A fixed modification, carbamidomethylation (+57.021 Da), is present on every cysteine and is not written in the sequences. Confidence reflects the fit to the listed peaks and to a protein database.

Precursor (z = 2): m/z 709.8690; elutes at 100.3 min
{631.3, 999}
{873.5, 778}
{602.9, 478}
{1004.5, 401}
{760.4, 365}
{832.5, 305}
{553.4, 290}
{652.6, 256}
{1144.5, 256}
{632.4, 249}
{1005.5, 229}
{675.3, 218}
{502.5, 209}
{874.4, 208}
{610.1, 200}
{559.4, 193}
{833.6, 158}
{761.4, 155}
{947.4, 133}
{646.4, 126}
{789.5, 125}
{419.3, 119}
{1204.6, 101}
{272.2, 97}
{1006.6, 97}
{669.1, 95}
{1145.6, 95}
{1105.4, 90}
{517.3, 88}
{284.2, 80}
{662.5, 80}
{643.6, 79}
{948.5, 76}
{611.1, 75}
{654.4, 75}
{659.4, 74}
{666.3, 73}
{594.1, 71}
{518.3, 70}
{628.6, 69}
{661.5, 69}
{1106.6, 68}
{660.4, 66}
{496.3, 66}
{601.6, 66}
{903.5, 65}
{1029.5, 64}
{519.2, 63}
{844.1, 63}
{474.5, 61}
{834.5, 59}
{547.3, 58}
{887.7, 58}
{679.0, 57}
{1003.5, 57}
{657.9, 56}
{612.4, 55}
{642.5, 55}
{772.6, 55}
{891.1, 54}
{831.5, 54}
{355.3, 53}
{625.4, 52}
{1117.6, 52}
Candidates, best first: {"DVSLGDWEFGK(+4)R(+6)": "almost certain"}
Molecular formula: C57[13C]6H89[2H]4N17O20; Theoretical neutral mass: 1417.7235 Da; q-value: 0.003; Organism: Homo sapiens
Matched peaks:
284.2 → b3-H2O+
474.5 → y7++
517.3 → y4+
559.4 → y9++
602.9 → y10++
646.4 → y5+
652.6 → y11++
832.5 → y6+
833.6 → y6+ iso1
947.4 → y7+
948.5 → y7+ iso1
1004.5 → y8+
1005.5 → y8+ iso1
1117.6 → y9+
1204.6 → y10+

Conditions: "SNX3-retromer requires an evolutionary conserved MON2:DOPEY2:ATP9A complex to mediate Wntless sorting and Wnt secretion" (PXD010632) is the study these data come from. Species: Homo sapiens. Conditions of this sample: strain: RPE-1; material: cell lysate; extract: GFP nanotrap immunoprecipitation; silac channels: GFP (light), GFP-SNX3 (medium), GFP-SNX12 (heavy). Peptides were generated by digestion with trypsin. The mass spectrometer used was LTQ Orbitrap Velos, with CID as the fragmentation method. MS2 resolution: low (0.5 m/z tolerance).